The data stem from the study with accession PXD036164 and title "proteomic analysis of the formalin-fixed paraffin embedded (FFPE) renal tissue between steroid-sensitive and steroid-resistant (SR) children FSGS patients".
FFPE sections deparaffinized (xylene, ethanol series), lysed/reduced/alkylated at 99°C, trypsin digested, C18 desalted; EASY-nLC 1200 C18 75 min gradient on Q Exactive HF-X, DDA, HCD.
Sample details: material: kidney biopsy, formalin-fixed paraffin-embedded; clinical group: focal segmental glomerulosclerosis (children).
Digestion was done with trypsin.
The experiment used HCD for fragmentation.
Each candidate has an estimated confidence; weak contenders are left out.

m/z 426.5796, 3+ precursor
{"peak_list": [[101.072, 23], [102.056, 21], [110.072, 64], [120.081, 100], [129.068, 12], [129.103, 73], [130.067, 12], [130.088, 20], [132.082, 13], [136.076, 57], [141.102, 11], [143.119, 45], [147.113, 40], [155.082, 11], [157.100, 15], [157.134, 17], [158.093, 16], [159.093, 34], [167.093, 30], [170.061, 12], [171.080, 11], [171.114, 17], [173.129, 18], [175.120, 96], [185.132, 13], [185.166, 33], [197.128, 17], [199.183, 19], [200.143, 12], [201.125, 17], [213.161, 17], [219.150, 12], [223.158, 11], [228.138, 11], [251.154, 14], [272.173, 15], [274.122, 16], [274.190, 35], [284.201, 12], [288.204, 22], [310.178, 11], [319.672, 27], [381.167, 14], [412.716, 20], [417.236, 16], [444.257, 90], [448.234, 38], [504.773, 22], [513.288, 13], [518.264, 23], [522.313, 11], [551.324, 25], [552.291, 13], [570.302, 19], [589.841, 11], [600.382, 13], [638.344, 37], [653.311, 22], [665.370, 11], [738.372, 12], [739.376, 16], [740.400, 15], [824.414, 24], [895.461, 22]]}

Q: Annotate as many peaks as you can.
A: 110.072 is immonium H; 129.103 is a_2; 157.100 is b_2; 158.093 is y_1-NH3; 159.093 is immonium W; 175.120 is y_1; 284.201 is internal-GII; 319.672 is y_5++; 412.716 is y_6++; 444.257 is y_4; 448.234 is y_7++; 504.773 is y_8++; 589.841 is y_10++; 638.344 is y_5; 824.414 is y_6; 895.461 is y_7

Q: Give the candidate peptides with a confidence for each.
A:
1) VGIIAWH[+57.0215]PTAR (confidence 0.90)

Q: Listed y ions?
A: y1, y4, y5, y6, y7, y8 and y10.

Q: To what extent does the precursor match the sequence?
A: Theory gives m/z 426.5753; the error is then +10.1 ppm.

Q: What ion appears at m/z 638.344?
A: m/z 638.344 represents y_5, namely the last 5 residues (HPTAR), charge 1+.